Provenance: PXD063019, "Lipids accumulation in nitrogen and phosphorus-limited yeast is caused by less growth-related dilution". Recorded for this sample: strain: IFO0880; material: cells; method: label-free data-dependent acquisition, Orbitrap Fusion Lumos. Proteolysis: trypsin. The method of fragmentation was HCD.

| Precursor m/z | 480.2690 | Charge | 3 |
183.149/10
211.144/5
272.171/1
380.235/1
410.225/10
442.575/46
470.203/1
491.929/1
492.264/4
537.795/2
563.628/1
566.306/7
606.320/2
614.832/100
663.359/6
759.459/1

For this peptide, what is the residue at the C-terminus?
R, that is, arginine.

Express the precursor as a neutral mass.
Applying (m/z − 1.00728) × 3 yields 1437.785 Da.

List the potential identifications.
LPPGWELAFRPR
Probability: 0.99

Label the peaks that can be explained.
183.15: a(2), 211.14: b(2), 272.17: y(2), 380.24: y(6) 2+, 410.23: y(10) 3+, 442.58: y(11) 3+, 470.20: int. PGWE, 537.80: y(8) 2+, 566.31: y(9) 2+, 606.32: y(10)-NH3 2+, 614.83: y(10) 2+, 663.36: y(11) 2+, 759.46: y(6)